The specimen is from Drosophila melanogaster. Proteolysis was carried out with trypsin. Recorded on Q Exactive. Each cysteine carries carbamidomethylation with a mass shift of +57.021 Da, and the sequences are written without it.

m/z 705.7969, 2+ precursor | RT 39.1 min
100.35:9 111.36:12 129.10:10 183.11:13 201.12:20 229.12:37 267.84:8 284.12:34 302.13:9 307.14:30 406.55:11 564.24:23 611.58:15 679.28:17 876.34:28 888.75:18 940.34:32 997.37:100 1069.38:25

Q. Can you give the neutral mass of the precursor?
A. Result 1409.579 Da; calc: (m/z − 1.00728) × 2.

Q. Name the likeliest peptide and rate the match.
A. IDIENM[Oxidation]DQECK
Estimated confidence: very high, 99%
Could also be: nothing close

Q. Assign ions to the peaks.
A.
201.12 → a2
229.12 → b2
307.14 → y2
564.24 → y4
876.34 → y7-CH4SO
940.34 → y7
1069.38 → y8

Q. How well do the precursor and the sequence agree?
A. The m/z should be 705.7974 in theory, so the error is -0.7 ppm.

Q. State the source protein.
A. Male fertility factor kl5 (kl-5, Q5LJN5), residues 1400 to 1410.